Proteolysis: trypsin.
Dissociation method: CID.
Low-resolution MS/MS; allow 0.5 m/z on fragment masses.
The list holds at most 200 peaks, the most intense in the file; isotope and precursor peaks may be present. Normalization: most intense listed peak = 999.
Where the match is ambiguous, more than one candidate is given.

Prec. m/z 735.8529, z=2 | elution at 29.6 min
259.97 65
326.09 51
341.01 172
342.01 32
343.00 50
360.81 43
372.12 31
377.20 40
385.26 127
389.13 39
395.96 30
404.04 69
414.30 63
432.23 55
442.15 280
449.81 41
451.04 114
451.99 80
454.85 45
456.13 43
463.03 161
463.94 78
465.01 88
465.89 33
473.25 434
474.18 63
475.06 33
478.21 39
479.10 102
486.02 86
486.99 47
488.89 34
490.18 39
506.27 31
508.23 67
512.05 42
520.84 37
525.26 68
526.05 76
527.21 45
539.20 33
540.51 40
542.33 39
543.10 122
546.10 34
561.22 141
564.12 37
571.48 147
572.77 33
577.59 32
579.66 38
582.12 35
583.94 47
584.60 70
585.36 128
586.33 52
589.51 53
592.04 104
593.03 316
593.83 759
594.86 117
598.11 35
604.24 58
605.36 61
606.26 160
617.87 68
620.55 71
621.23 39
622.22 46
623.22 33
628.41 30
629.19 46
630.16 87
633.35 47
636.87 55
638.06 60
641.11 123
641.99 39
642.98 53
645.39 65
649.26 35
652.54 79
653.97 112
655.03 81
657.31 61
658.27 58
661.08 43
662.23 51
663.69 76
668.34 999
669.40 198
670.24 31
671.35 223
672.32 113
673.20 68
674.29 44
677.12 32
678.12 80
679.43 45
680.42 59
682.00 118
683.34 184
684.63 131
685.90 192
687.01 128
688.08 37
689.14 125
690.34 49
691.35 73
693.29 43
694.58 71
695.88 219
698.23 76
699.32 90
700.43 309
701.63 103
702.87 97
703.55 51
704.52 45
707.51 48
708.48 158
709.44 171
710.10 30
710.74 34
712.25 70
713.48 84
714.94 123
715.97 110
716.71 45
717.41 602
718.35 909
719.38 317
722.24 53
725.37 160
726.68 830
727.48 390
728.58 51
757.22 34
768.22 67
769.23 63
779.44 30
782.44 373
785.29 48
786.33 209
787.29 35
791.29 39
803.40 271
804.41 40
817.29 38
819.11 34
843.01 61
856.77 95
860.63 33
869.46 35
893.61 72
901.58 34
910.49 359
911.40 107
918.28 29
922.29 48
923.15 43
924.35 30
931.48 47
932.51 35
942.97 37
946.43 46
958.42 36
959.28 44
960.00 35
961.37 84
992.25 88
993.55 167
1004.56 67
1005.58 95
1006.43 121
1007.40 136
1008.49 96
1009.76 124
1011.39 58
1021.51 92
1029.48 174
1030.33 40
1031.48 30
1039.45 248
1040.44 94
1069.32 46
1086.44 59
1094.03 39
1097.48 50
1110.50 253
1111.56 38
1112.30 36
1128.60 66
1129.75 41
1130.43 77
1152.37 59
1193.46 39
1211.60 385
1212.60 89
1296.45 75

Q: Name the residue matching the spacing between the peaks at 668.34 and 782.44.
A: They sit 114.10 apart, and that matches asparagine (N) (residue mass 114.04).

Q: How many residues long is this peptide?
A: It has 13 residues.

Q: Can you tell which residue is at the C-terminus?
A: Residue: arginine (R).

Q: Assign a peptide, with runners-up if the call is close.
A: MQTAEQNPEGPIR (99%)

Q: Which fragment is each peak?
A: y(3) = 385.26, b(4) = 432.23, y(4) = 442.15, b(5) = 561.22, y(11)^2 = 606.26, y(6) = 668.34, y(6)+i = 669.40, b(6)-H2O = 671.35, b(6)-H2O+i = 672.32, precursor-H2O^2 = 726.68, y(7) = 782.44, b(7)-H2O = 785.29, b(7)-NH3 = 786.33, b(7)-NH3+i = 787.29, b(7) = 803.40, b(7)+i = 804.41, y(8) = 910.49, y(8)+i = 911.40, b(9)-H2O = 1011.39, y(9)-H2O = 1021.51, b(9) = 1029.48, b(9)+i = 1030.33, y(9) = 1039.45, y(9)+i = 1040.44, b(10) = 1086.44, y(10) = 1110.50, y(10)+i = 1111.56, y(11) = 1211.60, y(11)+i = 1212.60

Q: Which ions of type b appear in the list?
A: b4, b5, b7, b9 and b10.

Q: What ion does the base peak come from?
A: m/z 668.34 is identified as y(6), representing the last 6 residues (PEGPIR), charge 1+.

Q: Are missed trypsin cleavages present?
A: No site was missed.

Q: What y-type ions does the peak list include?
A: y3, y4, y6, y7, y8, y9, y10 and y11.